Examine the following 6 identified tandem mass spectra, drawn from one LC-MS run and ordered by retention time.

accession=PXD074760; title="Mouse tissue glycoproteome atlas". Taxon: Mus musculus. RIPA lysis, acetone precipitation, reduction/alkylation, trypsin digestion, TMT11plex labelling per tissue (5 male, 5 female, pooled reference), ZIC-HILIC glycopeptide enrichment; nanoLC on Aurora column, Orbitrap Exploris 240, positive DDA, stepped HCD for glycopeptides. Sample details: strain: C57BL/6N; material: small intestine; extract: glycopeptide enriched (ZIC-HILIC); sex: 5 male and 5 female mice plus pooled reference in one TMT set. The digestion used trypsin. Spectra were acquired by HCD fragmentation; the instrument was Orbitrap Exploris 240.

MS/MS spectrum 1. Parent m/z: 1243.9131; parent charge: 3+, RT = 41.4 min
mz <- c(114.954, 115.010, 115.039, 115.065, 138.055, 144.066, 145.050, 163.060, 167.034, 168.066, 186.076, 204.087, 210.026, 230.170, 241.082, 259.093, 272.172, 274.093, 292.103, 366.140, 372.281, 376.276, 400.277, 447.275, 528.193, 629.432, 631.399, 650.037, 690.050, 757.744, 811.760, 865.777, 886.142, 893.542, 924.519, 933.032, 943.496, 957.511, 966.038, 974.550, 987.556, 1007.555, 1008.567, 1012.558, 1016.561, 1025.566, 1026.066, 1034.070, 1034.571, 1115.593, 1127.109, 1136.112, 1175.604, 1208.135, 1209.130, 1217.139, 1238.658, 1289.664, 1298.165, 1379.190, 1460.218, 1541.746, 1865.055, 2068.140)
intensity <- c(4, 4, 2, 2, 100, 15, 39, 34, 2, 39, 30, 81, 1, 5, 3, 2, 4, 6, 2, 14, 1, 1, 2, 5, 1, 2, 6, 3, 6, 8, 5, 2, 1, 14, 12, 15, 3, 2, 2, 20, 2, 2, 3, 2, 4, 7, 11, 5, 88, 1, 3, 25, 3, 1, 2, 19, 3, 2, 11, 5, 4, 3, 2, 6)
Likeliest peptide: (tmt)-GLNLTEDTYK(tmt)PR with an N-glycan of about 1865 Da, composition not settled - 90%
Observed mass: 3728.717 Da
Peaks accounted for:
272.172  y2
629.432  y3
893.542  y5
447.275  y5++
1008.567  y6
1238.658  y8
400.277  b2
372.281  a2
138.055  oxonium HexNAc fragment
144.066  oxonium HexNAc fragment
168.066  oxonium HexNAc-2H2O
186.076  oxonium HexNAc-H2O
204.087  oxonium HexNAc
366.140  oxonium HexHexNAc
528.193  oxonium Hex2HexNAc
690.050  Y1+++
757.744  Y2+++
811.760  Y3+++
865.777  Y4+++
933.032  Y0++
1034.571  Y1++
1136.112  Y2++
1217.139  Y3++
1298.165  Y4++
1379.190  Y5++
1865.055  Y0
2068.140  Y1
230.170  whole tag

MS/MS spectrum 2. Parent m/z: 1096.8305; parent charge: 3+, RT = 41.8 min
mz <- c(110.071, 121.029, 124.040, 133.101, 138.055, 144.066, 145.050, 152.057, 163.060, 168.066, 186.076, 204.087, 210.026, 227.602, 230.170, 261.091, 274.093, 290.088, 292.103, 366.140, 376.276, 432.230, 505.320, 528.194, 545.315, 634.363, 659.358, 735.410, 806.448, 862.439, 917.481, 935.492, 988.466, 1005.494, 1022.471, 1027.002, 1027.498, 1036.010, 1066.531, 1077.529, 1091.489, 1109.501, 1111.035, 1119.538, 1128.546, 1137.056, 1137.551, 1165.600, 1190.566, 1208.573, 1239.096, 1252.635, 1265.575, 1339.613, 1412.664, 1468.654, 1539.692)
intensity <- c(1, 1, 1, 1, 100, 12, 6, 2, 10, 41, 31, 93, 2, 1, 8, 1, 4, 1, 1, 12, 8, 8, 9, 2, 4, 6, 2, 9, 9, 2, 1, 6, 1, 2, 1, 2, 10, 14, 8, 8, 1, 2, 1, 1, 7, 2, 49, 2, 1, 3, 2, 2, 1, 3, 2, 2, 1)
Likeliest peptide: (tmt)-SDINC(cam)SVMEATEEK(tmt) with an N-glycan of about 1216 Da, composition not settled, taking the precursor as the M+1 isotope peak - 90%
Observed mass: 3287.470 Da
Peaks accounted for:
376.276  y1
505.320  y2
634.363  y3
735.410  y4
806.448  y5
935.492  y6
1066.531  y7
1165.600  y8
1252.635  y9
1412.664  y10
432.230  b2
545.315  b3
659.358  b4
1005.494  b7
1265.575  b9
917.481  y6-H2O
988.466  b7-NH3
138.055  oxonium HexNAc fragment
144.066  oxonium HexNAc fragment
168.066  oxonium HexNAc-2H2O
186.076  oxonium HexNAc-H2O
204.087  oxonium HexNAc
366.140  oxonium HexHexNAc
528.194  oxonium Hex2HexNAc
1036.010  Y0++
1137.551  Y1++
1239.096  Y2++
261.091  ME internal
230.170  whole tag

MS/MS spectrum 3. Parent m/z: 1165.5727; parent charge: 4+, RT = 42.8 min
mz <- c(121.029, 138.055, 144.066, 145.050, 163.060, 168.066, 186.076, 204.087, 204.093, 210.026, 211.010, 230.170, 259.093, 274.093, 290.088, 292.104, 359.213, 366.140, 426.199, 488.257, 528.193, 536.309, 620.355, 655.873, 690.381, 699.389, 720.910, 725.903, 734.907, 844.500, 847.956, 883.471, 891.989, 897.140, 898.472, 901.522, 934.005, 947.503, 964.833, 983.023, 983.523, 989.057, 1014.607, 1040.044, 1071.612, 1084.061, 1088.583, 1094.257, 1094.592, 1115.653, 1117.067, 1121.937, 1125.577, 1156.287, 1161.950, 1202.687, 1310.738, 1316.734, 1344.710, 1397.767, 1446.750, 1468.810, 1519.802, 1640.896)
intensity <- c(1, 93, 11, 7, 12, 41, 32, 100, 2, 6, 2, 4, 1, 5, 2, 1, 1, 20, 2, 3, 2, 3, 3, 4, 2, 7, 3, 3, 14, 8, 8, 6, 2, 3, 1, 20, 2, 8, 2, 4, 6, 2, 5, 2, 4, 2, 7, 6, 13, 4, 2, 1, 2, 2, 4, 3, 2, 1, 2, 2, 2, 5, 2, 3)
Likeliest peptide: (tmt)-EEPK(tmt)EPAASAPEAQANSTLGPK(tmt)EEL carrying about 1379 Da of N-glycan of unsettled composition - 90%
Observed mass: 4658.262 Da
Peaks accounted for:
844.500  y5
901.522  y6
1014.607  y7
1115.653  y8
1202.687  y9
1316.734  y10
359.213  b1
488.257  b2
1071.612  b5
536.309  b5++
620.355  b7++
1310.738  b8
655.873  b8++
1397.767  b9
699.389  b9++
1468.810  b10
734.907  b10++
847.956  b12++
883.471  b13++
947.503  b14++
983.023  b15++
1040.044  b16++
898.472  y15-NH3++
690.381  b9-H2O++
725.903  b10-H2O++
1125.577  b18-NH3++
138.055  oxonium HexNAc fragment
144.066  oxonium HexNAc fragment
168.066  oxonium HexNAc-2H2O
186.076  oxonium HexNAc-H2O
204.087  oxonium HexNAc
366.140  oxonium HexHexNAc
528.193  oxonium Hex2HexNAc
1094.257  Y0+++
1161.950  Y1+++
1640.896  Y0++
259.093  EE internal
426.199  PEAQ internal
230.170  whole tag
983.523  b15++ isotope
1094.592  Y0+++ isotope

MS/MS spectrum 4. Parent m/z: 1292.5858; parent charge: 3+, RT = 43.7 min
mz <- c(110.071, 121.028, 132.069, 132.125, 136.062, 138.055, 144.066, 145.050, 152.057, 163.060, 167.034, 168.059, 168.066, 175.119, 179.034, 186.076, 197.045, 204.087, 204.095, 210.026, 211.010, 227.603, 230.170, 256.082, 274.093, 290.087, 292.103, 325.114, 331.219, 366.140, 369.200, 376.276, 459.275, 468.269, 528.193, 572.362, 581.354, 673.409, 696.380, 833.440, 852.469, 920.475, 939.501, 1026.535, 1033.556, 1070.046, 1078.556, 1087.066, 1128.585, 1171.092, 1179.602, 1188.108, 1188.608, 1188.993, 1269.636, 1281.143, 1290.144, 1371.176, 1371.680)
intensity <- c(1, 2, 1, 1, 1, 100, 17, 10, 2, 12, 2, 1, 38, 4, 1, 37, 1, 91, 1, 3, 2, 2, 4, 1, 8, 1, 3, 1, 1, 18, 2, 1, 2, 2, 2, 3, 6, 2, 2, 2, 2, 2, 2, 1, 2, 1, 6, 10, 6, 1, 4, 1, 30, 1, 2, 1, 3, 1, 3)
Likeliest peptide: (tmt)-TQLTC(cam)SLNSSGVDIVGHR plus an N-glycan near 1703 Da; its composition is open - 90%
Observed mass: 3874.736 Da
Peaks accounted for:
175.119  y1
369.200  y3
468.269  y4
581.354  y5
696.380  y6
852.469  y8
939.501  y9
1026.535  y10
331.219  b1
459.275  b2
572.362  b3
673.409  b4
833.440  b5
920.475  b6
1033.556  b7
138.055  oxonium HexNAc fragment
144.066  oxonium HexNAc fragment
168.066  oxonium HexNAc-2H2O
186.076  oxonium HexNAc-H2O
204.087  oxonium HexNAc
366.140  oxonium HexHexNAc
528.193  oxonium Hex2HexNAc
1087.066  Y0++
1188.608  Y1++
1290.144  Y2++
1371.176  Y3++
110.071  H immonium
230.170  whole tag
1371.680  Y3++ isotope

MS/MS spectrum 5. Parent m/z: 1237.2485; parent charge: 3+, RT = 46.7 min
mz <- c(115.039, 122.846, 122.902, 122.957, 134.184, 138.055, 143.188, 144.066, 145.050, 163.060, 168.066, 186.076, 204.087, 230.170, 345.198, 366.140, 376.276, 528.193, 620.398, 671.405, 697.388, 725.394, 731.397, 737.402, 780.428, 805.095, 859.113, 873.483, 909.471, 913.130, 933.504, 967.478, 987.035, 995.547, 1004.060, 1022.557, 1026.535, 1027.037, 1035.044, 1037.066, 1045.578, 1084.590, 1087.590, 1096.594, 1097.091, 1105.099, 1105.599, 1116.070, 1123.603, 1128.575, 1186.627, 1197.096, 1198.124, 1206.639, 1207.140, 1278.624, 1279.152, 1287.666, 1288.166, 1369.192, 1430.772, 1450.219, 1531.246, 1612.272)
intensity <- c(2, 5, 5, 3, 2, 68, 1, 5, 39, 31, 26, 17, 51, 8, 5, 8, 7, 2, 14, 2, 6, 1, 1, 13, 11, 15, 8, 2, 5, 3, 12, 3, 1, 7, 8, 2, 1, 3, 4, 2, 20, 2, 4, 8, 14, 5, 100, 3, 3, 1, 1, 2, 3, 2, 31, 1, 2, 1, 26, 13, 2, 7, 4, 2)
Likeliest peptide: (tmt)-DIGRNVTIEC(cam)PFK(tmt) carrying about 1703 Da of N-glycan of unsettled composition - 90%
Observed mass: 3708.724 Da
Peaks accounted for:
376.276  y1
620.398  y3
780.428  y4
909.471  y5
1022.557  y6
1123.603  y7
345.198  b1
671.405  b4
1105.599  y7-H2O
138.055  oxonium HexNAc fragment
144.066  oxonium HexNAc fragment
168.066  oxonium HexNAc-2H2O
186.076  oxonium HexNAc-H2O
204.087  oxonium HexNAc
366.140  oxonium HexHexNAc
528.193  oxonium Hex2HexNAc
737.402  Y1+++
805.095  Y2+++
859.113  Y3+++
913.130  Y4+++
1004.060  Y0++
1207.140  Y2++
1288.166  Y3++
1369.192  Y4++
1450.219  Y5++
230.170  whole tag

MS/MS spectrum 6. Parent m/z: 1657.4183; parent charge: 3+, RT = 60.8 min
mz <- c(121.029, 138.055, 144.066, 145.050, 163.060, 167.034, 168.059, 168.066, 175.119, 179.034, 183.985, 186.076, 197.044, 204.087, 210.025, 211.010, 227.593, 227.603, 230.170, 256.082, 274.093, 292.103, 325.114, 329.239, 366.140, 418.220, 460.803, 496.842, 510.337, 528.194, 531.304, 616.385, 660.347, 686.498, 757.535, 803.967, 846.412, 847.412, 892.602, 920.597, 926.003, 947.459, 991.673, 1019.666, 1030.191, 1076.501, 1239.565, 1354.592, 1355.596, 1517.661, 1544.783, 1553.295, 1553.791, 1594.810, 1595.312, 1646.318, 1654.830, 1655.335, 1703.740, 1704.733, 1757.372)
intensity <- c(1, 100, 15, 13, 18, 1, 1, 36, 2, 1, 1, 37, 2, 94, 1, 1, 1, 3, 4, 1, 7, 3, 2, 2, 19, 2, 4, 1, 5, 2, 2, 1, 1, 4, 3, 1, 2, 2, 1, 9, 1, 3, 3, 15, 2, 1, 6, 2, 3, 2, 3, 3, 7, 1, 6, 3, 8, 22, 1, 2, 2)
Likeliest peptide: (tmt)-VK(tmt)AYVPNATWYDYETGEELGWR, glycosylated (about 1865 Da of glycan, composition uncertain) - 90%
Observed mass: 4969.233 Da
Peaks accounted for:
175.119  y1
418.220  y3
531.304  y4
660.347  y5
846.412  y7
947.459  y8
1076.501  y9
1239.565  y10
1354.592  y11
1517.661  y12
1703.740  y13
329.239  b1
686.498  b2
757.535  b3
920.597  b4
460.803  b4++
1019.666  b5
510.337  b5++
892.602  a4
991.673  a5
138.055  oxonium HexNAc fragment
144.066  oxonium HexNAc fragment
168.066  oxonium HexNAc-2H2O
186.076  oxonium HexNAc-H2O
204.087  oxonium HexNAc
366.140  oxonium HexHexNAc
528.194  oxonium Hex2HexNAc
1553.295  Y0++
1654.830  Y1++
230.170  whole tag
847.412  y7 isotope
1355.596  y11 isotope
1553.791  Y0++ isotope
1655.335  Y1++ isotope
1704.733  y13 isotope